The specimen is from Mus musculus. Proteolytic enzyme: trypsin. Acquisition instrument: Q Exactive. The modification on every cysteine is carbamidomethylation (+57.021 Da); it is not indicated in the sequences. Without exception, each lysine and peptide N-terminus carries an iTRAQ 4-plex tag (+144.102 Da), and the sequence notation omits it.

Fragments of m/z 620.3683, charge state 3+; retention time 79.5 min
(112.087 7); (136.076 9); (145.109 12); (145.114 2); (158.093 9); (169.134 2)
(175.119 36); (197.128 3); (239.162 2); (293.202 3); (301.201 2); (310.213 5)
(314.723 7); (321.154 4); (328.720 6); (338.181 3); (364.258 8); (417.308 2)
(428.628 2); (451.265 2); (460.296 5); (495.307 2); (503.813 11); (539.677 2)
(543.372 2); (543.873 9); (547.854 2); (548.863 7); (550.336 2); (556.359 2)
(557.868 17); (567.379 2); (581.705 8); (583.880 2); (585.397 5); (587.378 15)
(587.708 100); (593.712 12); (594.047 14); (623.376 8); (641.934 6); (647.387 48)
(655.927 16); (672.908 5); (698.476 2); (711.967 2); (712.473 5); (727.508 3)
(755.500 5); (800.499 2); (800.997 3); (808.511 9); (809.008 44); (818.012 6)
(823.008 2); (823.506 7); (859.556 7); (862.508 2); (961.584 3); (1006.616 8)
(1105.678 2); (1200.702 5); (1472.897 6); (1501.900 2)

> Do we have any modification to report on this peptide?
Yes. To report: phosphorylation on S3.

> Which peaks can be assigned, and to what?
175.119 = y1 +R, 338.181 = y2 +Y, 451.265 = y3 +L, 550.336 = y4 +V, 647.387 = y5 +P, 460.296 = y6^2+ +K, 1006.616 = y7 +S, 503.813 = y7^2+, 1105.678 = y8 +V, 417.308 = b1 +K, 158.093 = y1-NH3, 321.154 = y2-NH3, 623.376 = y10-H3PO4^2+, 672.908 = y11-H3PO4^2+, 585.397 = b3-H3PO4, 293.202 = b3-H3PO4^2+, 328.720 = b4-H3PO4^2+, 755.500 = b5-H3PO4, 557.868 = b7-H3PO4^2+, 655.927 = b9-H3PO4^2+, 712.473 = b10-H3PO4^2+, 587.708 = precursor-H3PO4^3+, 169.134 = internal-PV-CO, 197.128 = internal-PV, 310.213 = internal-PVL, 556.359 = internal-VSKP, 112.087 = imm R-NH3, 136.076 = imm Y, 145.109 = intact tag

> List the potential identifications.
* KVS[+79.9663]AVSKPVLYR (secure, 99%)

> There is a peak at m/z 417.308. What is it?
You are looking at b1 at m/z 417.308, which corresponds to the first residue (K), charge 1+.

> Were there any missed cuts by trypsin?
Missed cleavages: 1; C-terminal to K1.